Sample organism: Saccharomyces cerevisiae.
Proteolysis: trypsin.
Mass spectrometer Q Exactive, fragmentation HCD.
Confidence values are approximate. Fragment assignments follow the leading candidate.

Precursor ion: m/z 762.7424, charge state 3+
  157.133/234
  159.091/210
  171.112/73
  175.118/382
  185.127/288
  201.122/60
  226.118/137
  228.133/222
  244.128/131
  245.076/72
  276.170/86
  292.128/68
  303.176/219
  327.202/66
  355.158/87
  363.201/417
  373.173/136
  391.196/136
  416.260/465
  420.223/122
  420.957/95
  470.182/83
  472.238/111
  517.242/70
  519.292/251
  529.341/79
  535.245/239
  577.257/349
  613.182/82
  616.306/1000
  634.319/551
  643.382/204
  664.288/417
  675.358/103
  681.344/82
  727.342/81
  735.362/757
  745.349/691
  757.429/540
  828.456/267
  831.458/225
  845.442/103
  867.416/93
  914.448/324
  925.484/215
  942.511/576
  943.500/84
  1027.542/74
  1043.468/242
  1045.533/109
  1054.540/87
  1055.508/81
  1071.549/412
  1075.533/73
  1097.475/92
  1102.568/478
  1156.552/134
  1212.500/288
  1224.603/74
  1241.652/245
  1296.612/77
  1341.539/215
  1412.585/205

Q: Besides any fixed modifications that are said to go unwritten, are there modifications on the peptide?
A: Modifications to report: none.

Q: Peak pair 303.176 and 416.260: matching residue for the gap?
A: The gap comes to 113.084. The residue that fits is leucine or isoleucine (L/I), residue mass 113.084.

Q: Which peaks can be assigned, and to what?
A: y1 (175.118); b2-H2O (226.118); b2 (244.128); y2 (303.176); y3 (416.260); y4 (529.341); y5 (643.382); y6 (757.429); y7 (828.456); b8 (845.442); b9-H2O (914.448); y8-NH3 (925.484); y8 (942.511); b10-H2O (1027.542); y9 (1071.549); b11 (1102.568); y11 (1241.652)

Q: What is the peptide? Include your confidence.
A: KDITTNATSIGLENANNILQR
How sure: almost certain
Alternative assignments: none found

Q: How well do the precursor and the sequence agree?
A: Since the calculated m/z is 762.7398, the error works out to +3.4 ppm.

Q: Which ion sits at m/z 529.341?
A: The peak at m/z 529.341 comes from y4, that is, the last 4 residues (ILQR), charge 1+.

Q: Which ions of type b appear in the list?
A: b2, b8 and b11.